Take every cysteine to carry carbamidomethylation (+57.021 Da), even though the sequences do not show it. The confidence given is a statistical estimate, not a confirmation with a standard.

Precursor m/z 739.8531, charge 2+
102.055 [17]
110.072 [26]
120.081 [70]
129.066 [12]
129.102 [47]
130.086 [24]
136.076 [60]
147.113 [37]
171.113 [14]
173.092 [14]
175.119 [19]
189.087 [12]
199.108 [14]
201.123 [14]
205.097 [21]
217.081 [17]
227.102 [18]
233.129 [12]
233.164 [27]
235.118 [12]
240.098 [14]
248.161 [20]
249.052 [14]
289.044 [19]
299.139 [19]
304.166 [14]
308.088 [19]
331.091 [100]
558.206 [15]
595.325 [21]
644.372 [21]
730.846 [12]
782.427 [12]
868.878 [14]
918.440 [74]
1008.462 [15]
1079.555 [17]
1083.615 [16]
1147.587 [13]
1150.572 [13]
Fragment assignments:
* 102.06 = Imm-E
* 120.08 = Imm-F
* 129.10 = y1-H2O
* 130.09 = y1-NH3
* 147.11 = y1
* 205.10 = b2
* 248.16 = y2
* 304.17 = b3
* 558.21 = int. PESED
* 730.85 = precursor-H2O++
* 918.44 = y8
Proposed sequence: FGVEQPESEDITK (strong, 90%)
Chemical formula: C64H99N15O25
Theoretical neutral mass: 1477.6937 Da
Precursor error: -1.4 ppm
Share of listed intensity explained: 37%
Bonds covered: 5 of 12
Protein match: DNA-directed RNA polymerase subunit (polr2a, A0A0R4IMS9)
Position in protein: 162-174
Measured neutral mass: 1477.692 Da
Order taken from the database: F1-G2, E4-Q5, P6-I11

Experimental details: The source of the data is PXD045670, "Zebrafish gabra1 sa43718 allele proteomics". The sample is from Danio rerio. Experimental condition: material: whole brain homogenate. The proteins were cleaved with trypsin. Instrument of acquisition: Q Exactive.